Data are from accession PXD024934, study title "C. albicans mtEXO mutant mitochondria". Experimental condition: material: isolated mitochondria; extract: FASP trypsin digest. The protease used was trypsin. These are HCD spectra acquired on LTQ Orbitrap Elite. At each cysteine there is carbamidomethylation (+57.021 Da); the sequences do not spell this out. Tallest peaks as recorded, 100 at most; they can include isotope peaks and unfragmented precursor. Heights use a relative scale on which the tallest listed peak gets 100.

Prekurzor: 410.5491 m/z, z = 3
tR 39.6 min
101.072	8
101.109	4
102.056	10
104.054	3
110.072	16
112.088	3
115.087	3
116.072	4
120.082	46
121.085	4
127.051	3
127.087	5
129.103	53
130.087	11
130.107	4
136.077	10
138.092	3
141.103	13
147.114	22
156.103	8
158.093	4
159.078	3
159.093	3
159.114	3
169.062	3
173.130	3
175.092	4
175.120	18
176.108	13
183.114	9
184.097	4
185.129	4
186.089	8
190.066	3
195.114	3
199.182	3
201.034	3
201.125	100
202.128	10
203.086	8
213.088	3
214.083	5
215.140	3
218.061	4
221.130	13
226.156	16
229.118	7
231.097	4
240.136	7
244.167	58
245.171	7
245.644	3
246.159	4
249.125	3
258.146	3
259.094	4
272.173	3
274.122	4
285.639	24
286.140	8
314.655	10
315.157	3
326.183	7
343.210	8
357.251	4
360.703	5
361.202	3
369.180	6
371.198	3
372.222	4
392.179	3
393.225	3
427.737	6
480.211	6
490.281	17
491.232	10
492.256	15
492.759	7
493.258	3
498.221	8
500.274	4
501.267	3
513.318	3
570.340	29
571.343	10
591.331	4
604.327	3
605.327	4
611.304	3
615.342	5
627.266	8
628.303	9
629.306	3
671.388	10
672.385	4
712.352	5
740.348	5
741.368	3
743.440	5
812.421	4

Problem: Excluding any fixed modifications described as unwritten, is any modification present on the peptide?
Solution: No, none to report.

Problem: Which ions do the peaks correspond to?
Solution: 147.114 y1, 244.167 y2, 357.251 y3, 615.342 y5, 743.440 y6, 372.222 y6²⁺, 501.267 y8²⁺, 229.118 b2, 129.103 y1-H2O, 130.087 y1-NH3, 226.156 y2-H2O, 427.737 y7-H2O²⁺, 492.256 y8-H2O²⁺, 201.125 a2, 500.274 int LEEK, 101.109 immonium K, 102.056 immonium E, 130.107 y1-H2O+i, 202.128 a2+i, 245.171 y2+i, 492.759 y8-H2O²⁺+i, 493.258 y8-H2O²⁺+2i

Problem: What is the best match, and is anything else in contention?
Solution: DLEEKEEIPK
Estimated confidence: firm

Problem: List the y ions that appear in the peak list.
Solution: y1, y2, y3, y5, y6 and y8.

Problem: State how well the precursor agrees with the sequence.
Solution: The m/z calculates to 410.5468, so the error is +5.5 ppm.

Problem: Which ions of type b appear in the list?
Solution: b2.